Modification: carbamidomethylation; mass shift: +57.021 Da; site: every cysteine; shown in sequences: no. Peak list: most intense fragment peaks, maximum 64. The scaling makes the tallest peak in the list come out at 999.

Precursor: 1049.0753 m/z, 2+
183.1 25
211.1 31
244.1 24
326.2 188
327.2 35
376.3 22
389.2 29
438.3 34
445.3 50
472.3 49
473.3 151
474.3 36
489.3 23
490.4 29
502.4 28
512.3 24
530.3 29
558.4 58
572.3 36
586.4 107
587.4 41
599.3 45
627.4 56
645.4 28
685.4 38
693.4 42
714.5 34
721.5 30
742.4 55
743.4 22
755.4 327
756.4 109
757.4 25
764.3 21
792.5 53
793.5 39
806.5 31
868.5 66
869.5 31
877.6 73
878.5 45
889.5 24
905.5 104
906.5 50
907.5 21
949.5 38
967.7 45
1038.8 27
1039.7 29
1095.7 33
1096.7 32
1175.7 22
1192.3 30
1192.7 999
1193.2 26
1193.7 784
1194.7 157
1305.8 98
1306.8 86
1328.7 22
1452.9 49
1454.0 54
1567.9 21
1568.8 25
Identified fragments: 244.1 (y_2 +PK); 472.3 (y_5 +GGN); 755.4 (y_8 +PSV); 868.5 (y_9 +I); 967.7 (y_10 +V); 1095.7 (y_12 +GA); 1192.7 (y_13 +P); 1305.8 (y_14 +I); 1452.9 (y_15 +F); 1567.9 (y_16 +D); 530.3 (b_5); 645.4 (b_6 +D); 792.5 (b_7 +F); 905.5 (b_8 +I); 949.5 (y_10-H2O); 1175.7 (y_13-NH3); 512.3 (b_5-H2O); 627.4 (b_6-H2O); 389.2 (a_4); 502.4 (a_5); 764.3 (a_7); 877.6 (a_8); 756.4 (y_8 13C); 869.5 (y_9 13C); 906.5 (b_8 13C); 1306.8 (y_14 13C); 1454.0 (y_15 13C); 1568.8 (y_16 13C)
Sequences that fit:
#1 VGYPLDFIPGAVIPSVGGNPK, 99%
Mods: none
Monoisotopic mass: 2096.1306 Da
Precursor mass error: +2.6 ppm
Explained intensity: 51%
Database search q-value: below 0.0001
From protein: Phosphoenolpyruvate carboxykinase (ATP) (pckA, A9A589)
Observed mass: 2096.136 Da
Residues whose order the peaks leave open: V1-L5, G10-A11, P14-V16, G17-N19, P20-K21

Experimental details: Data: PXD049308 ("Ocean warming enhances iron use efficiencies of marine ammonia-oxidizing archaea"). organism=Nitrosopumilus maritimus SCM1. The sample: strain: SCM1; material: whole cells; medium: trace metal clean medium with 1 mM ammonia. Protein cleavage by trypsin. Instrument of acquisition: Orbitrap Fusion. Fragment masses are of low resolution, good to about 0.5 m/z.